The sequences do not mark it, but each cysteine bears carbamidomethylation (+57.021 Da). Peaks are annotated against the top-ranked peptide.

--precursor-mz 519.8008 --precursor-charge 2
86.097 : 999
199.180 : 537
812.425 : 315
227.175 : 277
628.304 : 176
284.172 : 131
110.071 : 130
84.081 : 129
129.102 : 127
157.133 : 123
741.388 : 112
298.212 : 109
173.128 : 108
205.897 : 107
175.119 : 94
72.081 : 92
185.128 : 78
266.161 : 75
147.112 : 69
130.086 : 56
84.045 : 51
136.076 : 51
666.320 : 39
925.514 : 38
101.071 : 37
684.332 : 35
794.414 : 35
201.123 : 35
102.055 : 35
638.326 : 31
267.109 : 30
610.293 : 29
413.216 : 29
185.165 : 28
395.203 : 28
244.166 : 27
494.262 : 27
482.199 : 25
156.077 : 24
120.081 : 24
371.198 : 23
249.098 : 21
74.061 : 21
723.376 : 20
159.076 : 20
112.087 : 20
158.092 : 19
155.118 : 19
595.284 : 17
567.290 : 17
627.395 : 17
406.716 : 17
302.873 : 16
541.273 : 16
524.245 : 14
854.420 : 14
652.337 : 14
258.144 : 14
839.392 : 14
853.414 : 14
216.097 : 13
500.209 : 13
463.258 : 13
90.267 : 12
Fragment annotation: 147.11: y_1 +K, 284.17: y_2 +H, 413.22: y_3 +E, 541.27: y_4 +Q, 628.30: y_5 +S, 741.39: y_6 +L, 371.20: y_6^2, 812.43: y_7 +A, 406.72: y_7^2, 925.51: y_8 +L, 463.26: y_8^2, 227.18: b_2 +LL, 298.21: b_3 +A, 129.10: y_1-18, 130.09: y_1-17, 266.16: y_2-18, 395.20: y_3-18, 524.25: y_4-17, 610.29: y_5-18, 723.38: y_6-18, 794.41: y_7-18, 199.18: a_2, 157.13: internal LA-28, 173.13: internal LS-28, 185.13: internal LA, 201.12: internal LS, 216.10: internal SQ, 249.10: internal EH-18, 267.11: internal EH, 482.20: internal SQEH, 84.05: Imm-E-18, 84.08: Imm-K-17, 86.10: Imm-L/I, 101.07: Imm-Q, 102.06: Imm-E, 110.07: Imm-H
Peptide call: LLALSQEHK
Conf.: 99%
Mods: none
Chemical formula: C46H79N13O14
Calculated monoisotopic mass: 1037.5869 Da
Error: +0.1 ppm
Taxon: Mus musculus
Observed mass: 1037.587 Da

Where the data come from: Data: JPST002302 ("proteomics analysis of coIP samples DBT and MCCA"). Sample: Mus musculus. Experimental condition: genotype: wild type; treatment: IgG control pull-down. Proteins were digested with trypsin. Mass spectrometer Q Exactive, fragmentation HCD.